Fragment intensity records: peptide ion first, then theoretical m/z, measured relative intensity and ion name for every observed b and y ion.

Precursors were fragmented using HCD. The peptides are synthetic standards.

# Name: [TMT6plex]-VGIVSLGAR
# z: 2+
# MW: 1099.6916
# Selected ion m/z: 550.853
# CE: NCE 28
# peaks
175.119, 769 y1+
303.178, 110 y3+
329.239, 739 b1+
386.260, 130 b2+
416.262, 130 y4+
499.344, 350 b3+
503.294, 220 y5+
598.413, 370 b4+
602.362, 390 y6+
685.445, 300 b5+
772.468, 999 y8+
798.529, 380 b6+
855.550, 260 b7+
926.587, 500 b8+

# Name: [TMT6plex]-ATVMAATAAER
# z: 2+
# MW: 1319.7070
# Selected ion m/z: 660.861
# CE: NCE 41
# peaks
175.119, 999 y1+
301.207, 280 b1+
304.162, 50 y2+
402.255, 310 b2+
446.236, 90 y4+
460.237, 10 y9++
501.323, 390 b3+
547.283, 60 y5+
618.321, 70 y6+
632.364, 480 b4+
689.358, 120 y7+
703.401, 410 b5+
774.438, 270 b6+
820.398, 150 y8+
875.486, 130 b7+
919.467, 110 y9+
946.523, 30 b8+
1017.560, 40 b9+
1020.514, 170 y10+

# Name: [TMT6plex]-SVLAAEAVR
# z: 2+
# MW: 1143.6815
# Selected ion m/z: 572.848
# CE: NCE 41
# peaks
175.119, 999 y1+
274.187, 80 y2+
317.202, 430 b1+
345.224, 470 y3+
416.271, 430 b2+
474.267, 60 y4+
529.355, 529 b3+
545.304, 90 y5+
600.392, 799 b4+
616.341, 190 y6+
671.429, 659 b5+
729.425, 200 y7+
800.472, 649 b6+
828.494, 160 y8+
871.509, 260 b7+

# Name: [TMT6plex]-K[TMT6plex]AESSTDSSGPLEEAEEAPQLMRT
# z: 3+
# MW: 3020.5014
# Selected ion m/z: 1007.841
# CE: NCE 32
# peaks
276.167, 90 y2+
294.218, 20 b1++
329.736, 30 b2++
373.205, 30 y6++
394.258, 120 b3++
407.207, 90 y3+
437.774, 40 b4++
481.290, 70 b5++
520.291, 80 y4+
531.813, 90 b6++
587.428, 80 b1+
589.327, 999 b7++
632.843, 270 b8++
648.350, 40 y5+
658.465, 20 b2+
676.359, 280 b9++
704.870, 879 b10++
745.403, 769 y6+
753.396, 220 b11++
787.508, 40 b3+
807.396, 80 y14++
809.938, 569 b12++
816.440, 480 y7+
835.906, 40 y15++
874.459, 779 b13++
938.981, 649 b14++
945.482, 360 y8+
961.572, 50 b5+
974.499, 320 b15++
1039.021, 220 b16++
1062.620, 30 b6+
1074.525, 310 y9+
1103.542, 280 b17++
1139.060, 220 b18++
1145.562, 460 y10+
1177.646, 180 b7+
1264.678, 80 b8+
1274.604, 370 y11+
1351.711, 130 b9+
1403.647, 260 y12+
1408.732, 190 b10+
1516.731, 50 y13+
1613.784, 70 y14+

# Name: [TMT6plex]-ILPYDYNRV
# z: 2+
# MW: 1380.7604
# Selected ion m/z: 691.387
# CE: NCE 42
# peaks
274.187, 60 y2+
343.254, 999 b1+
388.230, 50 y3+
456.338, 729 b2+
551.294, 559 y4+
666.321, 40 y5+
716.454, 50 b4+
829.384, 50 y6+
831.481, 340 b5+
926.437, 170 y7+
1039.521, 90 y8+

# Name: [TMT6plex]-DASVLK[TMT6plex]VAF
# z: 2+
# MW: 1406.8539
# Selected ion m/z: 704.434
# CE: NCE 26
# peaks
345.197, 140 b1+
416.234, 90 b2+
503.266, 60 b3+
536.842, 360 b6++
586.376, 839 b7++
602.335, 100 b4+
621.895, 999 b8++
693.450, 100 y4+
715.419, 120 b5+
806.534, 170 y5+
905.602, 70 y6+
992.634, 140 y7+
1063.671, 190 y8+

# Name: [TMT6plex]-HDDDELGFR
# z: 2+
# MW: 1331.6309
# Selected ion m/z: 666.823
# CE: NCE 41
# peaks
175.119, 999 y1+
322.187, 100 y2+
356.659, 370 b4++
367.229, 270 b1+
379.209, 180 y3+
421.180, 170 b5++
477.722, 10 b6++
482.256, 340 b2+
492.293, 659 y4+
597.283, 390 b3+
621.336, 929 y5+
712.310, 839 b4+
736.362, 599 y6+
841.353, 569 b5+
851.389, 460 y7+
954.437, 100 b6+
966.416, 270 y8+
1011.458, 160 b7+

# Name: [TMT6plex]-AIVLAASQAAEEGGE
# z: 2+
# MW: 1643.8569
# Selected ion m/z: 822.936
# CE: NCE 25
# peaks
148.060, 121 y1+
205.082, 212 y2+
262.103, 212 y3+
301.207, 30 b1+
391.146, 605 y4+
414.291, 151 b2+
513.360, 333 b3+
520.189, 363 y5+
591.226, 303 y6+
626.444, 424 b4+
662.263, 242 y7+
697.481, 635 b5+
768.518, 999 b6+
790.321, 61 y8+
855.550, 424 b7+
877.353, 91 y9+
948.391, 30 y10+
983.609, 393 b8+
1019.428, 30 y11+
1054.646, 696 b9+
1125.683, 605 b10+
1254.725, 393 b11+
1383.768, 30 b12+

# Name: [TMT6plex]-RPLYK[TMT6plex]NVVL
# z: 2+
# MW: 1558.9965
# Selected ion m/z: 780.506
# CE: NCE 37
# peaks
231.170, 50 y2+
386.271, 889 b1+
558.868, 170 b5++
615.890, 899 b6++
665.424, 999 b7++
714.958, 799 b8++
801.540, 80 y5+
964.603, 50 y6+
1174.740, 629 y8+

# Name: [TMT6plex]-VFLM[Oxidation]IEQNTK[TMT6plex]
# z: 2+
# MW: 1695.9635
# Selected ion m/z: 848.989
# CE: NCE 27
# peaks
329.239, 999 b1+
376.276, 310 y1+
476.307, 450 b2+
477.323, 260 y2+
589.391, 430 b3+
591.366, 200 y3+
684.873, 70 y9++
719.425, 380 y4+
736.427, 230 b4+
961.552, 230 y6+
978.553, 150 b6+
1106.612, 70 b7+
1108.587, 120 y7+
1220.655, 50 b8+
1221.671, 110 y8+
1321.702, 30 b9+
1368.740, 220 y9+

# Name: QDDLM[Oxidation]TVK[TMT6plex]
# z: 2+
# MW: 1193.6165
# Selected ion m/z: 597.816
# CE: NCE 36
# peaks
244.093, 170 b2+
359.120, 240 b3+
376.276, 949 y1+
475.344, 599 y2+
576.392, 999 y3+
723.427, 290 y4+

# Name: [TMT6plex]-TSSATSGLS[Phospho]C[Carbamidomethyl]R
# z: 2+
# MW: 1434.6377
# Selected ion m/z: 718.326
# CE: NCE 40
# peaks
175.119, 999 y1+
331.218, 639 b1+
335.150, 350 y2+
418.250, 340 b2+
505.282, 440 b3+
576.319, 579 b4+
677.367, 609 b5+
764.399, 490 b6+
821.420, 669 b7+
934.504, 110 b8+